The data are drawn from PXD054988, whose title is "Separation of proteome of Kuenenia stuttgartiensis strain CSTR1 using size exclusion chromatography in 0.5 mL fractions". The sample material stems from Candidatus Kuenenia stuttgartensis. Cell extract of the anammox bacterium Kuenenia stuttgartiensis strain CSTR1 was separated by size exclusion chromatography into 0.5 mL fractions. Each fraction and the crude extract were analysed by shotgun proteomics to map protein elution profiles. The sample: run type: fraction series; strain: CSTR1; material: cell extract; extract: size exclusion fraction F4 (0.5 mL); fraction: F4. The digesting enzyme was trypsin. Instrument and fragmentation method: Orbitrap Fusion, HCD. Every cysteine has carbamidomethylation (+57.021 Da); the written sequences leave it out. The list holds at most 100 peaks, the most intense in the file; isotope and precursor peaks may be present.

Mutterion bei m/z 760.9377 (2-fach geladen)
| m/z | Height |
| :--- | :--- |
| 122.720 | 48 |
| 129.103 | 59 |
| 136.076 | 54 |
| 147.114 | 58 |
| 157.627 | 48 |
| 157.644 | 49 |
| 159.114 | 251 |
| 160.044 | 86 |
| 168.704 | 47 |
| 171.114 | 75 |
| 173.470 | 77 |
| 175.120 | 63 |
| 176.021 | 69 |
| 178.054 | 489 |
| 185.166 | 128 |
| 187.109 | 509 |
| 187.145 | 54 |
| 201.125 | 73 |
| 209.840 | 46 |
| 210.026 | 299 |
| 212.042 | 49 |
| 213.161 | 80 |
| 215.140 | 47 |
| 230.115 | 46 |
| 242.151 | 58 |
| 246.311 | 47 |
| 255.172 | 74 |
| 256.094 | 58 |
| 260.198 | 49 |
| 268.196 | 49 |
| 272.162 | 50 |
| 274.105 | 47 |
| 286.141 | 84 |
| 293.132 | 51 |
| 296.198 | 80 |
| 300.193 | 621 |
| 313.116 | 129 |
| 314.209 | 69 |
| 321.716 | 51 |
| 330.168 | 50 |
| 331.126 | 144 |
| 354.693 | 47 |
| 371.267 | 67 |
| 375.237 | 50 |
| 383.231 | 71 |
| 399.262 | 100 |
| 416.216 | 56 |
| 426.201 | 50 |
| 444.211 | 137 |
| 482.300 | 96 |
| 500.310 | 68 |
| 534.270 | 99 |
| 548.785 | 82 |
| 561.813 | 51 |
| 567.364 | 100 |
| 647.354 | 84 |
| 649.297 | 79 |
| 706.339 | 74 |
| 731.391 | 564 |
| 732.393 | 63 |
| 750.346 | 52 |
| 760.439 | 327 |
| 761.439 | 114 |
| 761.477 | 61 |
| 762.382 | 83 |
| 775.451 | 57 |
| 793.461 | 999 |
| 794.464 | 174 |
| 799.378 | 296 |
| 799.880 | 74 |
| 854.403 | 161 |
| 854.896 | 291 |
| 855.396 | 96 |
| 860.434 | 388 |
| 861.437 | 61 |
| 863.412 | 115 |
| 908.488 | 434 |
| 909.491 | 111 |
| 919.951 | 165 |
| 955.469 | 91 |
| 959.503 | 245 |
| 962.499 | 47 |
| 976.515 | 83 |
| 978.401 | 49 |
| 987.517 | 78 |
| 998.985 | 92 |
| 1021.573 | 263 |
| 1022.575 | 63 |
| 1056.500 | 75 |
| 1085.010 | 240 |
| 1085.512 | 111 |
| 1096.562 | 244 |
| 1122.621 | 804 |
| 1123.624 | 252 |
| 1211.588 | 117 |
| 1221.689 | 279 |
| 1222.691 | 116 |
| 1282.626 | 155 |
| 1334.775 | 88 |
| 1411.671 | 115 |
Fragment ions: 147.114 (y1) | 260.198 (y2) | 567.364 (y5) | 793.461 (y7) | 908.488 (y8) | 1021.573 (y9) | 1122.621 (y10) | 561.813 (y10(2+)) | 1221.689 (y11) | 1334.775 (y12) | 187.109 (b2) | 300.193 (b3) | 399.262 (b4) | 500.310 (b5) | 129.103 (y1-18) | 775.451 (y7-18) | 482.300 (b5-18) | 159.114 (a2) | 371.267 (a4) | 296.198 (LVT-18 internal) | 314.209 (LVT internal) | 330.168 (TID internal) | 534.270 (PEGHI internal) | 647.354 (PEGHIL internal) | 794.464 (y7 isotope) | 909.491 (y8 isotope) | 1022.575 (y9 isotope) | 1123.624 (y10 isotope) | 1222.691 (y11 isotope)
Best hit: SVLVTIDPEGHILK
Confidence: very strong
Elemental formula: C69H117N17O21; Monoisotopic mass: 1519.8610 Da; Precursor error: -0.1 ppm; Bonds covered: 9 of 13; Observed mass: 1519.861 Da
Probably co-isolated: IGDSAIQWEADHVEPCVSIR, charge 3, m/z 761.37; its peaks: 171.114 (b2) | 175.120 (y1) | 286.141 (b3) | 375.237 (y3) | 444.211 (b5) | 731.391 (y6) | 860.434 (y7) | 959.503 (y8) | 1096.562 (y9) | 1211.588 (y10) | 1282.626 (y11) | 1411.671 (y12)